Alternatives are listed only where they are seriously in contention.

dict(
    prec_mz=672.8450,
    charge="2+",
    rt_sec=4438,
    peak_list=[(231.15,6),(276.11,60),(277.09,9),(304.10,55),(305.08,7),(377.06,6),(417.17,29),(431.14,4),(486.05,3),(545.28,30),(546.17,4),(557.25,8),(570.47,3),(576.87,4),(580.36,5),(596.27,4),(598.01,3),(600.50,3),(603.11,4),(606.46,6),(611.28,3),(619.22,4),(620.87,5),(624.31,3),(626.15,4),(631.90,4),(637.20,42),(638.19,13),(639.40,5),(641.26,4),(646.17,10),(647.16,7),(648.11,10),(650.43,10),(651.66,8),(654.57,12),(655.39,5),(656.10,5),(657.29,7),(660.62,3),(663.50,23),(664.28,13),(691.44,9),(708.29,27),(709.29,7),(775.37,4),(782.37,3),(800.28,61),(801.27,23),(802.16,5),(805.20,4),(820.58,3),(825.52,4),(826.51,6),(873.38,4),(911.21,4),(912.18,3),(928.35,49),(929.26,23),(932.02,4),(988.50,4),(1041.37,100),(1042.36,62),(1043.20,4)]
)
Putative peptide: (cam)-FVLQYPYTEK, strong, 85%
Calculated mass: 1343.6762 Da | Error: -0.5 ppm | Intensity explained: 69% | Bonds covered: 5 of 9 | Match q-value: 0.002 | Precursor neutral mass: 1343.675 Da | Order not shown by the fragments: F1-V2, P6-Y7, T8-K10
Labelled peaks: 276.11 y2+ or a2+ | 304.10 b2+ | 377.06 y3+ | 417.17 b3+ | 545.28 b4+ | 546.17 b4+ isotope | 619.22 y5-H2O+ | 637.20 y5+ | 638.19 y5+ isotope | 708.29 b5+ | 709.29 b5+ isotope | 782.37 y6-H2O+ | 800.28 y6+ | 801.27 y6+ isotope | 928.35 y7+ | 929.26 y7+ isotope | 1041.37 y8+ | 1042.36 y8+ isotope

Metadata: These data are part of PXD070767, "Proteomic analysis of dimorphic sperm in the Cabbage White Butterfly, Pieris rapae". The biological material was derived from Pieris rapae rapae. The study characterizes the sperm proteome of the Cabbage White butterfly, comparing fertilizing eupyrene sperm with anucleate apyrene sperm. Sperm morphs were separated by panning from wild-caught adult males, pooled three males per biological replicate (six per morph), and analyzed label-free with technical replicates. Conditions of this sample: health: wild-caught adult male. Enzymatic digestion was performed using trypsin. Recorded with CID fragmentation (instrument: Orbitrap Fusion Lumos). Fragment tolerance: 0.5 m/z.